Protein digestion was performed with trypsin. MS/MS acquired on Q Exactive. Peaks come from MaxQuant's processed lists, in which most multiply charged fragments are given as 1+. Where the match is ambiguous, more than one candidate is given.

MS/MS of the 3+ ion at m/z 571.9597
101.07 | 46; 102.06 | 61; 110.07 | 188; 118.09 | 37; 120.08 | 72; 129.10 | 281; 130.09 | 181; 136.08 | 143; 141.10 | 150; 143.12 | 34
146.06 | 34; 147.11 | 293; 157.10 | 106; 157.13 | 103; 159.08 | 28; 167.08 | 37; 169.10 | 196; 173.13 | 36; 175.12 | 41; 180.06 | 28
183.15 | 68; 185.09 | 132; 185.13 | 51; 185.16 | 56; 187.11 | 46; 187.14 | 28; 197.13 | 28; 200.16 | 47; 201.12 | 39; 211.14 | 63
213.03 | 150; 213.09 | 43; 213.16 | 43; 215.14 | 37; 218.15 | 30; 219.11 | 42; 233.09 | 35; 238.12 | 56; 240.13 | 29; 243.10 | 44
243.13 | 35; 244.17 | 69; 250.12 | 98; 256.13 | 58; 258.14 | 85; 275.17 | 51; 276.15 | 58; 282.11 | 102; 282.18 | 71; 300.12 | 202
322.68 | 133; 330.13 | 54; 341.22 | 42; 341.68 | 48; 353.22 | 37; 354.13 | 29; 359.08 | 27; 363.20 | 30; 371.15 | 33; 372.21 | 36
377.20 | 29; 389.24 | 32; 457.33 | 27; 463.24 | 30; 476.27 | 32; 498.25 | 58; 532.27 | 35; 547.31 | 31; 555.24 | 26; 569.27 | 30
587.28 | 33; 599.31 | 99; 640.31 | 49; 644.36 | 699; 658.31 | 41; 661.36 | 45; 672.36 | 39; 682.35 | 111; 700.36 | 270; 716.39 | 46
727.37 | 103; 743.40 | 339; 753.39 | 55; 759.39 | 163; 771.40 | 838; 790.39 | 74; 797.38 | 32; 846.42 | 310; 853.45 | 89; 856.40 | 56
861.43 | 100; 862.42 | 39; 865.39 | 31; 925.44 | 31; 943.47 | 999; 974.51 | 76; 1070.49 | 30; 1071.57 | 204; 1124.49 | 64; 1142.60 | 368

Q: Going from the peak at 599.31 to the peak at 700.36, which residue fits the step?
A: The spacing of 101.05 matches threonine (T), whose residue mass is 101.05.

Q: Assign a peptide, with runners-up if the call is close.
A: LAREETAPSDPASIEK
P(correct): 0.99

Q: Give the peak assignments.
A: imm. E = 102.06, y1-18 = 129.10, y1-17 = 130.09, int(AP-28) = 141.10, y1 = 147.11, int(PS-28) = 157.10, a2 = 157.13, int(AS) = 159.08, int(PS-18) = 167.08, int(AP) = 169.10, int(SI-28) = 173.13, int(PS) = 185.09, b2 = 185.13, int(SI) = 201.12, int(DP) = 213.09, int(IE-28) = 215.14, int(APS-18) = 238.12, int(IE) = 243.13, int(APS) = 256.13, y2-18 = 258.14, y2 = 276.15, int(PSD-18) = 282.11, int(PSD) = 300.12, y6^2 = 322.68, b6-18^2 = 341.68, int(APSD) = 371.15, b7-18^2 = 377.20, y3 = 389.24, y4 = 476.27, y5 = 547.31, int(PSDPAS) = 555.24, b5 = 599.31, y6 = 644.36, a6 = 672.36, b6-18 = 682.35, b6 = 700.36, a7 = 743.40, b7-18 = 753.39, y7 = 759.39, b7 = 771.40, y8 = 846.42, y9 = 943.47

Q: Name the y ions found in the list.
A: y1, y2, y3, y4, y5, y6, y7, y8 and y9.

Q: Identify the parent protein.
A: Periplakin isoform X1 (ppl, A0AC58IPA3), residues 643 to 658.

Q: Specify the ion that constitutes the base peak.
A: You are looking at y9 at m/z 943.47, which corresponds to the last 9 residues (PSDPASIEK), charge 1+.

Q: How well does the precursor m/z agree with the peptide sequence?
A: Theory gives m/z 571.9600; the error is then -0.5 ppm.